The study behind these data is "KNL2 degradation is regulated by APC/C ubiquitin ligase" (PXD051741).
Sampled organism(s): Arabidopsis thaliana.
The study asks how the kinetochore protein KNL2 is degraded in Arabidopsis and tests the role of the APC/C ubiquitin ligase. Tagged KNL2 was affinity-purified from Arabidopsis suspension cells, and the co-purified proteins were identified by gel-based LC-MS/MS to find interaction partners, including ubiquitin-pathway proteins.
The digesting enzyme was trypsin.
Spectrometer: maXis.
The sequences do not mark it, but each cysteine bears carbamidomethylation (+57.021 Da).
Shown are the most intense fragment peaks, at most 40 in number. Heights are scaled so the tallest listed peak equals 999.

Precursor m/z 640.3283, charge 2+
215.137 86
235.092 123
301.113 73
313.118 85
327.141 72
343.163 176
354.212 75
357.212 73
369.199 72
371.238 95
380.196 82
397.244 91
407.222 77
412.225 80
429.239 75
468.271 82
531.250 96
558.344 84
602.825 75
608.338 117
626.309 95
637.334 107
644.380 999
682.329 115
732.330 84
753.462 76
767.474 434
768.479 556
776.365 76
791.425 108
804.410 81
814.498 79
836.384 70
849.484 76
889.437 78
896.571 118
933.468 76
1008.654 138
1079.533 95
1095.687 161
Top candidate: SLDDLQAYLNK
Confidence in the match: medium
Annotation: 357.212 -> y3-17, 608.338 -> y5, 849.484 -> y7, 1079.533 -> y9